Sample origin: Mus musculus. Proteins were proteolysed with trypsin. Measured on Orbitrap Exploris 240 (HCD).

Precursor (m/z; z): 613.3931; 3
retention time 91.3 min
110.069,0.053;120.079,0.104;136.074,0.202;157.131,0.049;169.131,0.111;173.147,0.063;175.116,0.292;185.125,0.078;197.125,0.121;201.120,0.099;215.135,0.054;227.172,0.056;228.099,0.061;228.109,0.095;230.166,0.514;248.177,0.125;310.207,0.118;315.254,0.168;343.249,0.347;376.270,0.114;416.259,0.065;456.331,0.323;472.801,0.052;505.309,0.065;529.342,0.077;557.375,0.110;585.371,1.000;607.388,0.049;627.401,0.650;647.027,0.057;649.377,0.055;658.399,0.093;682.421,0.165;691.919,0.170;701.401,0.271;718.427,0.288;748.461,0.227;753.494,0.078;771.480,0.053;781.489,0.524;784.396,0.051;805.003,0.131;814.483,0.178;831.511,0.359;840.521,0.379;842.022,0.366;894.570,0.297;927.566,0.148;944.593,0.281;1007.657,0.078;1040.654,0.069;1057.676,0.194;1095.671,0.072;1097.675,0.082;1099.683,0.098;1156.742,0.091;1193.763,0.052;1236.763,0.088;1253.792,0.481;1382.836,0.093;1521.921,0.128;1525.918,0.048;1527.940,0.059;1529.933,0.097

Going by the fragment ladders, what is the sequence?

The precursor has m/z 613.3931 and charge 3+, which gives a neutral mass of 1837.157 Da.

y ions read from the C-terminal end; the starting point is water plus a proton (19.018):
y1 175.116: +156.098 = R
y? 718.427: +543.311 = a gap that this step does not resolve
y? 831.511: +113.084 = L/I
y? 944.593: +113.082 = L/I
y? 1057.676: +113.083 = L/I
y? 1156.742: +99.066 = V
y? 1253.792: +97.050 = P
y? 1382.836: +129.044 = E
Interval from the last y ion to the full peptide (MH+): 455.33 = tentatively L/I + L/I, after taking off the terminal +229.16

From the N-terminus, the b series, with one proton (1.007) as its origin:
b1 343.249: +342.242 = L/I with the terminal +229.16
b2 456.331: +113.082 = L/I
b3 585.371: +129.040 = E
b4 682.421: +97.050 = P
b5 781.489: +99.068 = V
b6 894.570: +113.081 = L/I
b7 1007.657: +113.087 = L/I

Together the steps give [+229.1629]-LLEPVLLL{543.311}R, with each open stretch written as its mass. I and L are not distinguished.

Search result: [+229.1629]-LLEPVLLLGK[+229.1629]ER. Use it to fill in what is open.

GK[+229.1629]E accounts for the 543.311 gap (calc. 543.322).
Its calculated mass is 1837.181 Da, and the precursor gives 1837.157.

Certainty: near certain
Fragment ions: int(PV-CO) 169.131; y1+ 175.116; int(PV) 197.125; int(LL) 227.172; tag ion 230.166; int(PVL) 310.207; a1+ 315.254; b1+ 343.249; y5++ 416.259; b2+ 456.331; y6++ 472.801; y7++ 529.342; a3+ 557.375; b3+ 585.371; p-H2O+++ 607.388; y9++ 627.401; b4+ 682.421; y10++ 691.919; y4-NH3+ 701.401; y4+ 718.427; y11++ 748.461; a5+ 753.494; b5+ 781.489; y5-NH3+ 814.483; y5+ 831.511; b6+ 894.570; y6-NH3+ 927.566; y6+ 944.593; b7+ 1007.657; y7-NH3+ 1040.654; y7+ 1057.676; y8+ 1156.742; y9-NH3+ 1236.763; y9+ 1253.792; y10+ 1382.836